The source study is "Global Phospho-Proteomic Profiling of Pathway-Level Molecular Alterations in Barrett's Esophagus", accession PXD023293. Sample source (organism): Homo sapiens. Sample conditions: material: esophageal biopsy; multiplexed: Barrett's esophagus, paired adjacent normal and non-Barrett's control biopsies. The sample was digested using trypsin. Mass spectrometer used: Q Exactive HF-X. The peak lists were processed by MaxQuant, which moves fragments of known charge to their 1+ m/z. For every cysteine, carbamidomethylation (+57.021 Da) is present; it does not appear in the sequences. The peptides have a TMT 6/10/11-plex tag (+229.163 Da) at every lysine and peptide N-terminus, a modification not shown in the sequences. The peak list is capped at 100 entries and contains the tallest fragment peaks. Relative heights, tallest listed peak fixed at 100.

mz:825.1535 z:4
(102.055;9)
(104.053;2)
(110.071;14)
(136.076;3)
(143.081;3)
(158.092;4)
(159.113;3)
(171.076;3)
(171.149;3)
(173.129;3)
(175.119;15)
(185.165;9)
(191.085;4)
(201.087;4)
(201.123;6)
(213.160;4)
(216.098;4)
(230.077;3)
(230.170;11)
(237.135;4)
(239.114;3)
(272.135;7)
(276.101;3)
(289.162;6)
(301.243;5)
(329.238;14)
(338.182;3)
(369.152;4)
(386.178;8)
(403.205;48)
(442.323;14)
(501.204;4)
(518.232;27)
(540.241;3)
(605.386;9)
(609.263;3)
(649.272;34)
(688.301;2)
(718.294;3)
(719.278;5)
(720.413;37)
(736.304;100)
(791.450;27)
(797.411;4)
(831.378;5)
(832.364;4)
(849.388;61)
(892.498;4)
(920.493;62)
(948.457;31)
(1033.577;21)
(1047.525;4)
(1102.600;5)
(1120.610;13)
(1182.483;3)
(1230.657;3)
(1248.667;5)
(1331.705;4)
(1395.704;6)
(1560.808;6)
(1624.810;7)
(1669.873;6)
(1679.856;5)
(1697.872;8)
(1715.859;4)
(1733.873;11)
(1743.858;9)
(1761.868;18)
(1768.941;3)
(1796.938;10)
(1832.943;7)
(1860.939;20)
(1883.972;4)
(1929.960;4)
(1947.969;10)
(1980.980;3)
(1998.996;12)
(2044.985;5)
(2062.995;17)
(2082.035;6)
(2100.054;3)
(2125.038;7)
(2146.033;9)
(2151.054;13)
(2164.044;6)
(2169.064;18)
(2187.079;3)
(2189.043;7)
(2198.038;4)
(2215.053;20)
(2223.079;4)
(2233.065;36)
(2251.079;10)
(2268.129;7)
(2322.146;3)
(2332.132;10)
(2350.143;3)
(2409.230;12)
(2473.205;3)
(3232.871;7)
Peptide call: VLYDAELSQM[Oxidation]QTHVSDTSVVLSMDNNR
Assignment confidence: high
Other candidates: none
Formula: C135[13C]4H226N37[15N]O50S2
Calculated mass: 3296.5856 Da
Precursor error: -0.2 ppm
Cleavages seen: 25 of 26
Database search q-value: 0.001
Protein match: Keratin, type II cytoskeletal 4 (KRT4, P19013)
Location: 274-300
Protein's organism: Homo sapiens
Stretches of unproven order: Q11-T12
Peak labels: immonium E = 102.055, immonium M = 104.053, immonium H = 110.071, immonium Y = 136.076, y1-NH3 = 158.092, LS-CO internal = 173.129, y1 = 175.119, VL-CO internal = 185.165, AE internal = 201.087, LS internal = 201.123, VL internal = 213.160, SQ internal = 216.098, DN internal = 230.077, cleaved tag = 230.170, HV internal = 237.135, TH internal = 239.114, y2-NH3 = 272.135, QM[Oxidation] internal = 276.101, y2 = 289.162, a1 = 301.243, b1 = 329.238, THV internal = 338.182, y3-NH3 = 386.178, y3 = 403.205, b2 = 442.323, y4-NH3 = 501.204, y4 = 518.232, b3 = 605.386, y5 = 649.272, y6-H2O = 718.294, y6-NH3 = 719.278, b4 = 720.413, y6 = 736.304, b5 = 791.450, y7-H2O = 831.378, y7-NH3 = 832.364, y7 = 849.388, a6 = 892.498, b6 = 920.493, y8 = 948.457, b7 = 1033.577, y9 = 1047.525, b8-H2O = 1102.600, b8 = 1120.610, b9-H2O = 1230.657, b9 = 1248.667, b10-CH4SO = 1331.705, b10 = 1395.704, b12-CH4SO = 1560.808, b12 = 1624.810, b13-CH4SO = 1697.872, a13 = 1733.873, b13-H2O = 1743.858, b13 = 1761.868, b14-CH4SO = 1796.938, a14 = 1832.943, b14 = 1860.939, b15-CH4SO = 1883.972, b15-H2O = 1929.960, b15 = 1947.969, b16-CH4SO = 1998.996, b16-H2O = 2044.985, b16 = 2062.995, b17-CH4SO = 2100.054, b17-H2O = 2146.033, b17 = 2164.044, b18-CH4SO = 2187.079, a18 = 2223.079, b18-H2O = 2233.065, b18 = 2251.079, a19 = 2322.146, b19-H2O = 2332.132, b19 = 2350.143